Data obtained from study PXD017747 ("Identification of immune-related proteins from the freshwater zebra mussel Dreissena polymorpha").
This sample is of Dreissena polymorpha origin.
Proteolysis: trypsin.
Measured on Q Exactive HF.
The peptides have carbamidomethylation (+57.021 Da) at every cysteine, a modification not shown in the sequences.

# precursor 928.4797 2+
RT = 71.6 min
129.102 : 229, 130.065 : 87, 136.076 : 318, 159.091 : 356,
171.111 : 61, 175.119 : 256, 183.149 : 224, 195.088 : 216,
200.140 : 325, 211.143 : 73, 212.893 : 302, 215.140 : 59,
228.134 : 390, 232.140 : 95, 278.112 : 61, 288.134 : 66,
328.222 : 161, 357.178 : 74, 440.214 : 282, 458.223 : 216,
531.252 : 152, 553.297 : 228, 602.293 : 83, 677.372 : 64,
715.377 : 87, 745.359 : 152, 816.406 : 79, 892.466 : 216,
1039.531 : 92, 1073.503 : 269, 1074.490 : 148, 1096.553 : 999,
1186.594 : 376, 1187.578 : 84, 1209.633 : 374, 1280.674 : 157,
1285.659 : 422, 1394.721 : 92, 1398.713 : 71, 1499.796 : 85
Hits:
1) NIETIVLEQAAMSATHK [very high]
Formula: C79H134N22O27S; Precursor mass error: -3.3 ppm; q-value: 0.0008; Protein's organism: Dreissena polymorpha; Measured neutral mass: 1854.945 Da; Residues the ladder does not order: N1-I2, E8-Q9, A11-K17
Annotated peaks: 1285.659 (y12); 228.134 (b2); 1186.594 (y11); 200.140 (a2); 440.214 (b4-H2O); 1073.503 (y10); 129.102 (y1-H2O); 553.297 (b5-H2O); 458.223 (b4); 745.359 (y7); 1499.796 (y14); 816.406 (y8); 357.178 (b3); 1398.713 (y13)
Probably mixed in: LAGGYNAIGFSQGGQFLR (2+, m/z 928.48): 175.119 (y1); 677.372 (y6); 892.466 (y8); 1039.531 (y9); 1096.553 (y10); 1209.633 (y11); 1280.674 (y12); 1394.721 (y13)